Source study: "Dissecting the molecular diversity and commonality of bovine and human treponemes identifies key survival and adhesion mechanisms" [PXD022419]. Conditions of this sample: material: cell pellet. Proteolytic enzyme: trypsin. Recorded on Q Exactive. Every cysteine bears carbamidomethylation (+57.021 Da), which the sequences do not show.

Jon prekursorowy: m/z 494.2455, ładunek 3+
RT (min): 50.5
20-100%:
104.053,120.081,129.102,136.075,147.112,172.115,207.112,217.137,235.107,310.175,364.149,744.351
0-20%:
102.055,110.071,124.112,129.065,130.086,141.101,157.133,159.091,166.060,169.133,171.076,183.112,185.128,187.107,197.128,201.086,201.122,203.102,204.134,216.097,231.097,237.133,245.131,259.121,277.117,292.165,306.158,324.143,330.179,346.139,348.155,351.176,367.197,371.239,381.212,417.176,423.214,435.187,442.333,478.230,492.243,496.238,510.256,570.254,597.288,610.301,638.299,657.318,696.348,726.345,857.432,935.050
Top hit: TNVHWFVTEYGK
Match confidence: 99%
PTMs: none; Calculated monoisotopic mass: 1479.7147 Da; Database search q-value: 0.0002
Explained peaks:
y1	147.112
y2	204.134
y3	367.197
y4	496.238
y5	597.288
y6	696.348
b2	216.097
b5	638.299
y1-H2O	129.102
y1-NH3	130.086
y2-NH3	187.107
y4-H2O	478.230
int(NVH)	351.176
int(VHW)	423.214
imm(E)	102.055
imm(H)	110.071
imm(F)	120.081
imm(Y)	136.075
imm(W)	159.091
Another precursor seems to contribute: MLSFEAYK [z=2] - b2 245.131, y2 310.175, y3 381.212, y4 510.256, y5 657.318, y6 744.351, y7 857.432